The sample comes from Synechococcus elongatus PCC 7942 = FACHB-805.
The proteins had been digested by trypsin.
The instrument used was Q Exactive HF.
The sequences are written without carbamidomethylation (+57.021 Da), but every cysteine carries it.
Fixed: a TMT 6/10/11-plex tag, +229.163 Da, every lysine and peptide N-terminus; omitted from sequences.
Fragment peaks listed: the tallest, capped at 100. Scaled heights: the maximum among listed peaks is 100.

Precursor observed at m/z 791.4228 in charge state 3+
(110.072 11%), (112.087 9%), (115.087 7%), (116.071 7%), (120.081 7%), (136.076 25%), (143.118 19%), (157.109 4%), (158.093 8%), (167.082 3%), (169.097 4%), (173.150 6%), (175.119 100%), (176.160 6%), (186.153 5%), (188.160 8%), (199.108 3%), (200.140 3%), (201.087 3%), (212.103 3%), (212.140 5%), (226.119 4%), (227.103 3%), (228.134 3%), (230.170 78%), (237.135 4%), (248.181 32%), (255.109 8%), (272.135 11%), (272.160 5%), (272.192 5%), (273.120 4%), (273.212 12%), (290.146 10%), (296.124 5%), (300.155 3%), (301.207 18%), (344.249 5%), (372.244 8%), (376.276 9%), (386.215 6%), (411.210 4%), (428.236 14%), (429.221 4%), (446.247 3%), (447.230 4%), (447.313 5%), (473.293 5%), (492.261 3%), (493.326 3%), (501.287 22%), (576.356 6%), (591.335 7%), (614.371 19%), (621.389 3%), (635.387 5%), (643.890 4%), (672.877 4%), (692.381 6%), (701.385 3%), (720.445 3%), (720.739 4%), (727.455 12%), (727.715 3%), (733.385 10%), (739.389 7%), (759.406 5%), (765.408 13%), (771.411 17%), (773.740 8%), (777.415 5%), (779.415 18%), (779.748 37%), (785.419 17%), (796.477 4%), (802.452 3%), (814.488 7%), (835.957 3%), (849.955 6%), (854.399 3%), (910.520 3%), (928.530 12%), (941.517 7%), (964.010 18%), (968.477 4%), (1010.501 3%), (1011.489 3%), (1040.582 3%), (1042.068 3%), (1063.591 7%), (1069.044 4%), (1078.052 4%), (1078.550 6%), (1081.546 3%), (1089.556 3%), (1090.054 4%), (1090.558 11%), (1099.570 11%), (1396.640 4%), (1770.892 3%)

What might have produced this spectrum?
AAELLSNYPRPQEIDRDR
Assignment confidence: 0.99

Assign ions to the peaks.
175.119 is y1, 230.170 is whole tag, 136.076 is immonium Y, 501.287 is b3, 614.371 is b4, 301.207 is b1, 964.010 is b15 2+, 428.236 is y3-H2O, 727.455 is b5, 273.212 is a1, 928.530 is b7, 272.135 is y2-H2O, 1099.570 is b17 2+, 1090.558 is b17-H2O 2+, 290.146 is y2, 112.087 is immonium R-NH3, 372.244 is b2, 158.093 is y1-NH3, 814.488 is b6, 849.955 is b13 2+, 473.293 is a3, 344.249 is a2, 672.877 is b10 2+, 273.120 is y2-NH3, 429.221 is y3-NH3, 796.477 is b6-H2O, 157.109 is y1-H2O, 226.119 is PQ internal, 910.520 is b7-H2O, 201.087 is AE internal, 1011.489 is y8-NH3, 1010.501 is y8-H2O, 446.247 is y3, 1042.068 is b16 2+

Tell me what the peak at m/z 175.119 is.
mz=175.119; ion=y1; description=the last residue (R), charge 1+

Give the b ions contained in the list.
b1, b2, b3, b4, b5, b6, b7, b10, b13, b15, b16 and b17.

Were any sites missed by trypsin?
Missed cleavage count: 1; located after R16.

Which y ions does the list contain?
y1, y2 and y3.